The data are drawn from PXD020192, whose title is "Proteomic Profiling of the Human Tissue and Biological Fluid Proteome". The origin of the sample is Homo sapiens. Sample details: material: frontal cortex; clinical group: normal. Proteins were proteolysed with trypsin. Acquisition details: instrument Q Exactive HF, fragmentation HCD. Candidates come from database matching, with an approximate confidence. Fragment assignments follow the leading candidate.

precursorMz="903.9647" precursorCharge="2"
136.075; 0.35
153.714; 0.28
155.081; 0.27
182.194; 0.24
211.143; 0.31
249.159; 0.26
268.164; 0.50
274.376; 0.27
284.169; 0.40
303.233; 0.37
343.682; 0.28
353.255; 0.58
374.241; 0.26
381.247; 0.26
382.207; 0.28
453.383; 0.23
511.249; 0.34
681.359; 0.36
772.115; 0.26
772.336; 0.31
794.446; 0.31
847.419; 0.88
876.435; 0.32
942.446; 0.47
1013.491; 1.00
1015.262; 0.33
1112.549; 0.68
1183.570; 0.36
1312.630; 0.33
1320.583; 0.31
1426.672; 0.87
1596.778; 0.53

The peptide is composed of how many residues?
17 residues in total.

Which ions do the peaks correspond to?
mz,ion
1013.491,y9
847.419,y16^2
1426.672,y13
1112.549,y10
353.255,a4
1596.778,y15
268.164,b3
942.446,y8
284.169,y2
511.249,internal-PGINE
1312.630,y12
211.143,b2
772.336,y6
382.207,internal-PGIN
155.081,internal-PG
381.247,b4

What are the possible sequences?
IPGINEAVAAVTEEEHK
Est. probability: 99%
Other possibilities: none found

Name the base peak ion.
Peak at m/z 1013.491, assigned y9: the last 9 residues (AAVTEEEHK), charge 1+.